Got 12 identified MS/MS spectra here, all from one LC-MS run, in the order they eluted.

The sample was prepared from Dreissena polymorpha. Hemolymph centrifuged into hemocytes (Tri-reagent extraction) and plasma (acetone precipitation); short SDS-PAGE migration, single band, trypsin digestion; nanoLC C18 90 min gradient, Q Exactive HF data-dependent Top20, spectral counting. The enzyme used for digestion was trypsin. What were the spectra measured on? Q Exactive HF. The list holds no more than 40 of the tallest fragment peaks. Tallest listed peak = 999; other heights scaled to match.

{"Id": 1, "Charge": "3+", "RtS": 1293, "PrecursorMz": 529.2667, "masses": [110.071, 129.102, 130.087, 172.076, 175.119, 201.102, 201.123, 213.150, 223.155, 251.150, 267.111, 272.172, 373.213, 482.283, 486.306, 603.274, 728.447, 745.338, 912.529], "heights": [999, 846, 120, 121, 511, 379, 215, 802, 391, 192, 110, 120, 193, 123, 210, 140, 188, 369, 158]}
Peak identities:
175.12 y1 +R
272.17 y2 +P
373.21 y3 +T
486.31 y4 +L
728.45 y6 +NK
912.53 y8 +PS
251.15 b2 +HL
223.16 a2
110.07 immonium H
Plausible peptides:
#1 HLM[Oxidation]EM[Oxidation]PSNKLTPR - 99%

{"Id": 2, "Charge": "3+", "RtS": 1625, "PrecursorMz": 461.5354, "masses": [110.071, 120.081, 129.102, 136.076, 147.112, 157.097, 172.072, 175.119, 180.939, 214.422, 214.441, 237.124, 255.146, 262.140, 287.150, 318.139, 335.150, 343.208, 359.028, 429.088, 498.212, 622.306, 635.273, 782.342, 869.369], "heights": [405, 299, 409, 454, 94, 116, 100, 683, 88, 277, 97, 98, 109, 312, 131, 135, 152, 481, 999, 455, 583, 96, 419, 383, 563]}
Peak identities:
175.12 y1 +R
335.15 y2 +C[Carbamidomethyl]
498.21 y3 +Y
635.27 y4 +H
318.14 y4 2+
782.34 y5 +F
869.37 y6 +S
157.10 b2 +VG
129.10 a2
172.07 int. GN
110.07 immonium H
120.08 immonium F
136.08 immonium Y
Plausible peptides:
#1 VGNNESFHYC[Carbamidomethyl]R - 99%

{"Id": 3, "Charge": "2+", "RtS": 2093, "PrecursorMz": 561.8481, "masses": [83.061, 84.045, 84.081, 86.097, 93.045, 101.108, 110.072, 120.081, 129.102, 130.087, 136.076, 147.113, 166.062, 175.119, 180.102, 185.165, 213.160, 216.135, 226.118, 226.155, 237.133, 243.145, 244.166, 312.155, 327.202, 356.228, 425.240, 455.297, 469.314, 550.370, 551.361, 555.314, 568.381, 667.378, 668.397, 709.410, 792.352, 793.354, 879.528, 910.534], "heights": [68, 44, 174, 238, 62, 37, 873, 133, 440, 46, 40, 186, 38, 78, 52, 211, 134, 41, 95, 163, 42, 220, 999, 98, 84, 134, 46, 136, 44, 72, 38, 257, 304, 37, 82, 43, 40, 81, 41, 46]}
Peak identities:
147.11 y1 +K
244.17 y2 +P
555.31 y5 +PVD
668.40 y6 +I
910.53 y8 +NK
213.16 b2 +VL
327.20 b3 +N
455.30 b4 +K
568.38 b5 +I
879.53 b8 +PVD
129.10 y1-H2O
130.09 y1-NH3
226.16 y2-H2O
550.37 b5-H2O
185.17 a2
243.15 int. NK
312.16 int. PVD
356.23 int. LNK
425.24 int. IPVD
469.31 int. LNKI
84.08 immonium K-NH3
86.10 immonium L/I
101.11 immonium K
Plausible peptides:
#1 VLNKIPVDPK - 99%

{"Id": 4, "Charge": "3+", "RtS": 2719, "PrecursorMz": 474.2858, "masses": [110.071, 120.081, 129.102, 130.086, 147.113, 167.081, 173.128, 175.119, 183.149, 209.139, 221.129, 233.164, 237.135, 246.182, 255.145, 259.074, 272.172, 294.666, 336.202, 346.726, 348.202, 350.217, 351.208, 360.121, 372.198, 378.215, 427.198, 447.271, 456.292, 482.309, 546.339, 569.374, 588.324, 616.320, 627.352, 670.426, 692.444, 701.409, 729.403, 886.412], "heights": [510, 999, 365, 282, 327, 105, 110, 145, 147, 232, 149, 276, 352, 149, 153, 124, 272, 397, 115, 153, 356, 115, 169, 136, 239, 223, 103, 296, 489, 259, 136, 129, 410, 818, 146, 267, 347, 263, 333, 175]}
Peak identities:
147.11 y1 +K
246.18 y2 +V
173.13 y3 2+ +V
482.31 y4 +H
692.44 y6 +PI
346.73 y6 2+
372.20 b3 +TNR
616.32 b5 +PF
729.40 b6 +L
129.10 y1-H2O
130.09 y1-NH3
588.32 a5
701.41 a6
209.14 int. HV-CO
237.14 int. HV
336.20 int. HVV
348.20 int. PIH
350.22 int. IHV
447.27 int. PIHV
546.34 int. PIHVV
110.07 immonium H
120.08 immonium F
Plausible peptides:
#1 TNRPFLPIHVVK - 99%

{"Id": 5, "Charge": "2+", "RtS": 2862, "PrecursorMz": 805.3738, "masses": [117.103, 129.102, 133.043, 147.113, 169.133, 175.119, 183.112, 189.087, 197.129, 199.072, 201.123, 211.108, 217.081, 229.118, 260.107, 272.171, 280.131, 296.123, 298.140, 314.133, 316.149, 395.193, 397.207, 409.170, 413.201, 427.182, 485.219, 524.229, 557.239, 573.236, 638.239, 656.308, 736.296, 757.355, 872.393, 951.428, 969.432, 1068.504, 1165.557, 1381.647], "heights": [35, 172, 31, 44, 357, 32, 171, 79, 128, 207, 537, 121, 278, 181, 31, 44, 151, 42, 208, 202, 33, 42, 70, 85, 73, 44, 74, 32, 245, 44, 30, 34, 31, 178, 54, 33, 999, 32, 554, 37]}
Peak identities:
147.11 y1 +K
397.21 y3 +YS
557.24 y4 +C[Carbamidomethyl]
656.31 y5 +V
757.36 y6 +T
969.43 y8 +PD
485.22 y8 2+
1068.50 y9 +V
1165.56 y10 +P
229.12 b2 +EV
316.15 b3 +S
129.10 y1-H2O
951.43 y8-H2O
211.11 b2-H2O
298.14 b3-H2O
427.18 b4-H2O
524.23 b5-H2O
201.12 a2
169.13 int. PV-CO
189.09 int. SE-CO
197.13 int. PV
199.07 int. SE-H2O
217.08 int. SE
260.11 int. VC[Carbamidomethyl]
296.12 int. SEP-H2O
314.13 int. SEP
413.20 int. VSEP
573.24 int. PDTVC[Carbamidomethyl]
736.30 int. PDTVC[Carbamidomethyl]Y
133.04 immonium C(cam)
Plausible peptides:
#1 EVSEPVPDTVC[Carbamidomethyl]YSK - 99%

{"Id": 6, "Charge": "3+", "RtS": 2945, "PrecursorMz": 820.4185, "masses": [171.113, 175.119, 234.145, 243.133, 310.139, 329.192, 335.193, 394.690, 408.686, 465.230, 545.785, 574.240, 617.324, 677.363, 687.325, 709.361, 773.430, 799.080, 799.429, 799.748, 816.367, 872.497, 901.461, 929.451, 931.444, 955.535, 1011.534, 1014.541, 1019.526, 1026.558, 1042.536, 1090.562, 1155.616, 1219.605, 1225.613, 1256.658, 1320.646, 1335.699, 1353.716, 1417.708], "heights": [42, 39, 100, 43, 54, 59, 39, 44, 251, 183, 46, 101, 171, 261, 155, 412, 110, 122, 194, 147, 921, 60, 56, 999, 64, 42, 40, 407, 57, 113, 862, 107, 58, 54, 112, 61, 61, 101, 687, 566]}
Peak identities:
234.15 y2 +SK
335.19 y3 +T
617.32 y6 +PGQ
773.43 y7 +R
872.50 y8 +V
1019.53 y9 +M[Oxidation]
1090.56 y10 +A
545.79 y10 2+
1219.61 y11 +E
1320.65 y12 +T
1417.71 y13 +P
709.36 y13 2+
574.24 b4
687.33 b5 +L
816.37 b6 +E
408.69 b6 2+
929.45 b7 +L
465.23 b7 2+
1042.54 b8 +I
955.54 y9-CH4SO
1155.62 y11-CH4SO
1256.66 y12-CH4SO
1353.72 y13-CH4SO
677.36 y13-CH4SO 2+
901.46 a7
1014.54 a8
799.08 precursor-CH4SO 3+
243.13 int. LE
Plausible peptides:
#1 C[Carbamidomethyl]REQLELIPTEAM[Oxidation]VRPGQTSK - 99%

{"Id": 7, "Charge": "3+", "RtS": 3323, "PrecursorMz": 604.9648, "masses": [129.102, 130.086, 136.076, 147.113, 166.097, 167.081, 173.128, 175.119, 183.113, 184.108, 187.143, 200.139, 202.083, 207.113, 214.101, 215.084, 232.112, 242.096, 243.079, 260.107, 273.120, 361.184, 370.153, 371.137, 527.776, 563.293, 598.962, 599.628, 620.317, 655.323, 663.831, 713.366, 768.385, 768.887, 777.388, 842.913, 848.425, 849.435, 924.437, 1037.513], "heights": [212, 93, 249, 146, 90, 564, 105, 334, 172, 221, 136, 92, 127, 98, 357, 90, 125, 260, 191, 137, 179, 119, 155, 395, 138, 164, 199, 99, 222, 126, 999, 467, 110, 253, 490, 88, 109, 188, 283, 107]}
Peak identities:
175.12 y1 +R
361.18 y3 +GE
527.78 y8 2+
563.29 y9 2+ +A
620.32 y10 2+ +N
663.83 y11 2+ +S
713.37 y12 2+ +V
777.39 y13 2+ +Q
842.91 y14 2+ +M
260.11 b2 +QM
924.44 y7-NH3
1037.51 y8-NH3
655.32 y11-NH3 2+
768.39 y13-H2O 2+
768.89 y13-NH3 2+
242.10 b2-H2O
243.08 b2-NH3
370.15 b3-H2O
371.14 b3-NH3
232.11 a2
598.96 precursor-H2O 3+
202.08 int. SN
273.12 int. SNA
136.08 immonium Y
Plausible peptides:
#1 QMQVSNALFNYRGER - 99%

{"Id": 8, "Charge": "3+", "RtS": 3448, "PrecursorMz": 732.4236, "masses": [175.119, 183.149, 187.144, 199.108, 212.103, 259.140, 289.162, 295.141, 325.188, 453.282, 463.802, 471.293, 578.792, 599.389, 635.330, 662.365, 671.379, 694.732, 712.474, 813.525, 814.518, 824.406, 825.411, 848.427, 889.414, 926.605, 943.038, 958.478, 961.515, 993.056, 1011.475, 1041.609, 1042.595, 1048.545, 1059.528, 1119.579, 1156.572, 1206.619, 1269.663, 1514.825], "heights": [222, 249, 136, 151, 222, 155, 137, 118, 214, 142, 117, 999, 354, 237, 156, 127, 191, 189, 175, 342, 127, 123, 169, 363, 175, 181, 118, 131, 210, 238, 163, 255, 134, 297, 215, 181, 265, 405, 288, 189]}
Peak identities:
471.29 y4
599.39 y5 +K
712.47 y6 +L
813.53 y7 +T
926.61 y8 +I
463.80 y8 2+
993.06 y17 2+
1041.61 y18 2+ +P
694.73 y18 3+
1269.66 b11
635.33 b11 2+
453.28 y4-H2O
183.15 a2
325.19 int. PNL
Plausible peptides:
#1 LPTNVRPVNYDITLKPNLK - 90%

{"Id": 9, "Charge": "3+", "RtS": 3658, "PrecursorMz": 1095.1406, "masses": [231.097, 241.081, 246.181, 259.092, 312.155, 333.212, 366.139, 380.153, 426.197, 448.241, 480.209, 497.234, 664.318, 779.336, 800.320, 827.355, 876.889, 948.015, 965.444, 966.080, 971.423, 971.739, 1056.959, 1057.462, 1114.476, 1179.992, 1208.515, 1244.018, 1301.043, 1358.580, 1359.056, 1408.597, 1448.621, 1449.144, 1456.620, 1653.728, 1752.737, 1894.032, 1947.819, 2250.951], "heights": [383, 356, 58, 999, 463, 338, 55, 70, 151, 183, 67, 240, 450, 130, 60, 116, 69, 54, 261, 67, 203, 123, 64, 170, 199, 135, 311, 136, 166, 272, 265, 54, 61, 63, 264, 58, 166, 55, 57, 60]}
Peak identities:
246.18 y2 +VK
333.21 y3 +S
448.24 y4 +D
664.32 y6 +SE
779.34 y7 +D
965.44 y9 +SV
1653.73 y14
827.36 y14 2+
876.89 y15 2+ +V
1056.96 y18 2+ +C[Carbamidomethyl]SI
1114.48 y19 2+ +D
1179.99 y20 2+ +M
1208.52 y21 2+ +G
1244.02 y22 2+ +A
1301.04 y23 2+ +N
1358.58 y24 2+ +D
1456.62 y26 2+ +PV
259.09 b2 +EE
241.08 b2-H2O
231.10 a2
312.16 int. PVD
426.20 int. PVDN
497.23 int. PVDNA
Plausible peptides:
#1 EEIPVDNAGMDC[Carbamidomethyl]SIVQC[Carbamidomethyl]REDSVDSEDSVK - 99%

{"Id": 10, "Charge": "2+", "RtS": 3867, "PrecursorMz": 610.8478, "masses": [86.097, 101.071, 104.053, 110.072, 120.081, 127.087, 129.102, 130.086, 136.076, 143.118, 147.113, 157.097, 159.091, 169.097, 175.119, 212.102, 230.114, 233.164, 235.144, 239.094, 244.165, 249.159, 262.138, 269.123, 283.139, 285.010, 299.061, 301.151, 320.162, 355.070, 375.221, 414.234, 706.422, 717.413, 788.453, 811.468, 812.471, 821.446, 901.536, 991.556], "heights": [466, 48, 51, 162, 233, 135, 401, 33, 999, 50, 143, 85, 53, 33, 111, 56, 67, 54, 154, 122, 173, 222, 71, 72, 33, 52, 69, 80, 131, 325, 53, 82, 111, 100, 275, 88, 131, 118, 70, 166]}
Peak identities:
147.11 y1 +K
262.14 y2 +D
375.22 y3 +I
717.41 y6 +TQL
788.45 y7 +A
901.54 y8 +I
157.10 b2 +GV
320.16 b3 +Y
130.09 y1-NH3
129.10 a2
212.10 int. TQ-H2O
230.11 int. TQ
283.14 int. ATQ-H2O
301.15 int. ATQ
414.23 int. IATQ
86.10 immonium L/I
101.07 immonium Q
136.08 immonium Y
Plausible peptides:
#1 GVYIATQLIDK - 99%

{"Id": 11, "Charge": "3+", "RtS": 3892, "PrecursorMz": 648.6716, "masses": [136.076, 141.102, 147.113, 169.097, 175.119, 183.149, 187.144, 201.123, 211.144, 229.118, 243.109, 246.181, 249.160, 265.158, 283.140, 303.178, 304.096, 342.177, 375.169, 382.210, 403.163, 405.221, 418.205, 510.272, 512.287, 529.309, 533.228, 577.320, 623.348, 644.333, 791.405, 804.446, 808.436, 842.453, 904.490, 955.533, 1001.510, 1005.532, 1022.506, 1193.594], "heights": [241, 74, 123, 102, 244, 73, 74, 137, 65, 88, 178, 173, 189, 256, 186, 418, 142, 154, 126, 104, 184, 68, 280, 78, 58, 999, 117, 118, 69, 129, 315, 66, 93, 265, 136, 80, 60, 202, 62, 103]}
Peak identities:
175.12 y1 +R
529.31 y4 +PKE
265.16 y4 2+
644.33 y5 +D
791.41 y6 +F
904.49 y7 +L
1005.53 y8 +T
1193.59 y10 +GM
211.14 b2 +IP
623.35 b6
808.44 b8 +QG
512.29 y4-NH3
1022.51 b10-H2O
183.15 a2
141.10 int. PA-CO
169.10 int. PA
283.14 int. PAN
342.18 int. NVQ
382.21 int. PANV
Plausible peptides:
#1 IPANVQQGMTLFDPKER - 99%

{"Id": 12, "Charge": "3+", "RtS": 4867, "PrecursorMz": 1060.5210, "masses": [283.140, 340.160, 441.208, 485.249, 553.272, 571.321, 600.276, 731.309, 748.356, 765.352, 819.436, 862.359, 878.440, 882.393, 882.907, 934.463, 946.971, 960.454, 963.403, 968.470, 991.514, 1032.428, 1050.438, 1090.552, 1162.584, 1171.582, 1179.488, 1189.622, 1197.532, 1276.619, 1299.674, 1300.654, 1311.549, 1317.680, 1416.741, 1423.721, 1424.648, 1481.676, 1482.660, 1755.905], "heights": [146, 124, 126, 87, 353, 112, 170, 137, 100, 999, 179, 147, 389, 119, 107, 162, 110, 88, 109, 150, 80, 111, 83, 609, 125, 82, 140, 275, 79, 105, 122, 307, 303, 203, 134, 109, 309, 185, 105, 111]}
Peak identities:
571.32 y5
819.44 y7 +TF
934.46 y8 +D
1090.55 y10 +GV
1189.62 y11 +V
1317.68 y12 +Q
1416.74 y13 +V
1755.91 y17
485.25 b4
600.28 b5 +D
731.31 b6 +M
862.36 b7 +M
963.40 b8 +T
1050.44 b9 +S
1311.55 b11 +FN
1424.65 b12 +I
882.39 b16 2+
1299.67 y12-H2O
1300.65 y12-NH3
1032.43 b9-H2O
1179.49 b10-H2O
283.14 int. PNA
340.16 int. GPNA
Plausible peptides:
#1 TFVHDMMTSFNIGPNAVQVGVDTFHSTVK - 90%